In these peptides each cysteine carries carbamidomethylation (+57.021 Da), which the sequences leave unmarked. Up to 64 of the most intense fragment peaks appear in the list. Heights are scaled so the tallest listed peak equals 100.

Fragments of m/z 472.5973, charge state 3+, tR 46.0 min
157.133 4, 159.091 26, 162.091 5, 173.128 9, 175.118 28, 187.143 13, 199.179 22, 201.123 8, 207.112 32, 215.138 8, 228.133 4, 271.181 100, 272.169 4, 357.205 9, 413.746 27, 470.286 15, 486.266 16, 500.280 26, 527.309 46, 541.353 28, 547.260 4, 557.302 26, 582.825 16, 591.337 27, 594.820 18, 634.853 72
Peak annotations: 271.181 is y(4)(2+); 634.853 is y(11)(2+); 527.309 is y(9)(2+); 207.112 is a(2); 175.118 is y(1); 541.353 is y(4); 591.337 is y(10)(2+); 413.746 is y(7)(2+); 582.825 is y(10)-NH3(2+); 470.286 is y(8)(2+); 357.205 is y(6)(2+); 228.133 is int(NL); 272.169 is y(2)
Candidate sequences:
1. FSQNLLGDIRPR - high
Precursor mass error: +1.4 ppm; Explained intensity: 69%; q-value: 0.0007; Neutral mass: 1414.770 Da; Order not shown by the fragments: G7-D8, I9-R10

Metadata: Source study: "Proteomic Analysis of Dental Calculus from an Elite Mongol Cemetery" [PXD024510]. The sample: organism: Homo sapiens; material: dental calculus (archaeological); extract: SP3 protein extraction, trypsin digest. The proteins had been digested by trypsin. Instrument | Q Exactive.